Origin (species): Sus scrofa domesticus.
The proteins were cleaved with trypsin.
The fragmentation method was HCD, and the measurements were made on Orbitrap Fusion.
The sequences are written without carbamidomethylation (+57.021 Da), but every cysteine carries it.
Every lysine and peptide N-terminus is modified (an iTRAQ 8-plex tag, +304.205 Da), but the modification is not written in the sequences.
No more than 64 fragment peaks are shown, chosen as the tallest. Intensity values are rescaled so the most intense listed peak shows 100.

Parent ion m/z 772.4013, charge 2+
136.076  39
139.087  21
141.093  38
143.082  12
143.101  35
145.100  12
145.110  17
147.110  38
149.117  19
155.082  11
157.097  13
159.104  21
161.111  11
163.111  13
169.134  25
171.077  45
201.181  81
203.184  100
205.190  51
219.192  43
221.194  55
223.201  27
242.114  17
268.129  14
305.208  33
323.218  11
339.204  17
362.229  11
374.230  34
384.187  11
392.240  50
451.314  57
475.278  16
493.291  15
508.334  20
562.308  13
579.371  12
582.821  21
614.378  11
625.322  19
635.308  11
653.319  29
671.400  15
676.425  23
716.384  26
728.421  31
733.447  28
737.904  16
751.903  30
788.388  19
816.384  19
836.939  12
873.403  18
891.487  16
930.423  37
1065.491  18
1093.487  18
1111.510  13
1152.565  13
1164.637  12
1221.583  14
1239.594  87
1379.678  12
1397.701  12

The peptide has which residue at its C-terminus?
Lysine, i.e. K.

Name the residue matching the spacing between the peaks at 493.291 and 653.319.
The difference is 160.028, which corresponds to cysteine (C) with carbamidomethylation, residue mass 160.031.

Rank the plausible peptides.
STCYGGYK [0.99]

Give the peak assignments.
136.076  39 immonium Y
139.087  21 n/a
141.093  38 n/a
143.082  12 n/a
143.101  35 n/a
145.100  12 n/a
145.110  17 n/a
147.110  38 n/a
149.117  19 n/a
155.082  11 n/a
157.097  13 n/a
159.104  21 n/a
161.111  11 n/a
163.111  13 n/a
169.134  25 n/a
171.077  45 n/a
201.181  81 n/a
203.184  100 n/a
205.190  51 n/a
219.192  43 n/a
221.194  55 n/a
223.201  27 n/a
242.114  17 n/a
268.129  14 n/a
305.208  33 n/a
323.218  11 n/a
339.204  17 n/a
362.229  11 n/a
374.230  34 n/a
384.187  11 n/a
392.240  50 b1
451.314  57 y1
475.278  16 b2-H2O
493.291  15 b2
508.334  20 n/a
562.308  13 n/a
579.371  12 n/a
582.821  21 n/a
614.378  11 y2
625.322  19 a3
635.308  11 b3-H2O
653.319  29 b3
671.400  15 y3
676.425  23 n/a
716.384  26 n/a
728.421  31 y4
733.447  28 n/a
737.904  16 n/a
751.903  30 n/a
788.388  19 a4
816.384  19 b4
836.939  12 n/a
873.403  18 b5
891.487  16 y5
930.423  37 b6
1065.491  18 a7
1093.487  18 b7
1111.510  13 n/a
1152.565  13 y7
1164.637  12 n/a
1221.583  14 n/a
1239.594  87 n/a
1379.678  12 n/a
1397.701  12 n/a

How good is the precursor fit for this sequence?
Using the theoretical m/z of 772.4054, one obtains an error of -5.3 ppm.